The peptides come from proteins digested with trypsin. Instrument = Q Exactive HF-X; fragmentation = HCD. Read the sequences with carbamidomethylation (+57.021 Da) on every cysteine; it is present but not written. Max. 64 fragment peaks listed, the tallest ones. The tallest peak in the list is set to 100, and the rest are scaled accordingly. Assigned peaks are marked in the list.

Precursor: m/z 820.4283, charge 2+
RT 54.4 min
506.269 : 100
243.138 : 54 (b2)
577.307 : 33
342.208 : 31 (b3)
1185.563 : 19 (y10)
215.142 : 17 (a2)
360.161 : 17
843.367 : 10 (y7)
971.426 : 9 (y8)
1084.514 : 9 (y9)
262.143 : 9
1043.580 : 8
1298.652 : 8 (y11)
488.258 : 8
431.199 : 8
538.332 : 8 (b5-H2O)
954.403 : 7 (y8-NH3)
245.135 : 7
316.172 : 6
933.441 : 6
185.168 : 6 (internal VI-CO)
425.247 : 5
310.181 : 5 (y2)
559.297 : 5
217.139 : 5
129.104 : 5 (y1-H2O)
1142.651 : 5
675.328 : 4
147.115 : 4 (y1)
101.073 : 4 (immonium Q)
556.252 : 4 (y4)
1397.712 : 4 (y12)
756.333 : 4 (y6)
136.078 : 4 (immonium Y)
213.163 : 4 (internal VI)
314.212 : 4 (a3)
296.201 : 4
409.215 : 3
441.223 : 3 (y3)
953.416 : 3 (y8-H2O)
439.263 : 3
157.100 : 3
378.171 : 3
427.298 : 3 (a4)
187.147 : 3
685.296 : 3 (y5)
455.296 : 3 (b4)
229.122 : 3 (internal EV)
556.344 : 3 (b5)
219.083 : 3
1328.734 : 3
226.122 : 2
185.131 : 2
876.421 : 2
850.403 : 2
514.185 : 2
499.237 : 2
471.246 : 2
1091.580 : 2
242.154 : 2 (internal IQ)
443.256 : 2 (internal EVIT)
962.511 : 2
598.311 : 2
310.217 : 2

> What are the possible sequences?
IEVITIQSAEDMYK (prob. 99%)
Further peaks fit a co-eluting peptide: SPQWVGGGVVFGPTPR [z=2] - 499.237 is b4 | 598.311 is b5 | 1043.580 is y11 | 1142.651 is y12 | 1328.734 is y13